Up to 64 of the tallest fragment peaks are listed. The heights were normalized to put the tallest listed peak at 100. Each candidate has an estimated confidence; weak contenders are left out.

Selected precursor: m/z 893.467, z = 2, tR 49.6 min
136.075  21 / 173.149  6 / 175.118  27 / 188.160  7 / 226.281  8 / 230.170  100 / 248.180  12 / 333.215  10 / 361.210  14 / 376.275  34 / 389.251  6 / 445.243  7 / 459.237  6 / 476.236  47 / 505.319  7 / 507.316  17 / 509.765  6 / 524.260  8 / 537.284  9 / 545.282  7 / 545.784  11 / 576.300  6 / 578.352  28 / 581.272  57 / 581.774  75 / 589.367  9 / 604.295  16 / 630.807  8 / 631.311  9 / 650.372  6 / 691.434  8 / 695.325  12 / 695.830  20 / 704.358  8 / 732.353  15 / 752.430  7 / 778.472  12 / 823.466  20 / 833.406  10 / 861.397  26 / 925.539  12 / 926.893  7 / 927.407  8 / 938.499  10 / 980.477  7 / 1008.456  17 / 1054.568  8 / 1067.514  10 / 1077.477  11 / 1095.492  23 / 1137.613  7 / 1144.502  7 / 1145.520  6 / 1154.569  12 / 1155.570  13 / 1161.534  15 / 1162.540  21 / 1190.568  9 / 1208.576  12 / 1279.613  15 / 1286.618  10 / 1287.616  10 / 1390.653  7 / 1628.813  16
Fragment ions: y1+ = 376.275 | y2+ = 507.316 | y3+ = 578.352 | y4+ = 691.434 | y5+ = 778.472 | y6+ = 925.539 | y7+ = 1054.568 | b1+ = 361.210 | b2+ = 476.236 | b3+ = 604.295 | b4+ = 732.353 | b5+ = 861.397 | b6+ = 1008.456 | b7+ = 1095.492 | b8+ = 1208.576 | b9+ = 1279.613 | y10-H2O++ = 704.358 | b7-H2O+ = 1077.477 | b8-H2O+ = 1190.568 | a1+ = 333.215 | a3+ = 576.300 | whole tag = 230.170
Peptide call: [TMT6plex]-MDQQEFSIAMK[TMT6plex] (99%)
Mods: a TMT 6/10/11-plex tag on the N-terminus and a TMT 6/10/11-plex tag on K11; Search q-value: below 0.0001; From protein: Intersectin-2 (ITSN2, Q9NZM3); Location: 74-84; Measured neutral mass: 1784.919 Da; Residues whose order the peaks leave open: none

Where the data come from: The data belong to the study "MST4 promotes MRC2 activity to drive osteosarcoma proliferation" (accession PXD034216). Source organism: Homo sapiens. Conditions of this sample: strain: SaOS-2; material: osteosarcoma cells; tmt mix: MST4 overexpression and empty vector control, three replicates each. The enzyme used for digestion was trypsin. Run on Orbitrap Fusion, fragmented with HCD.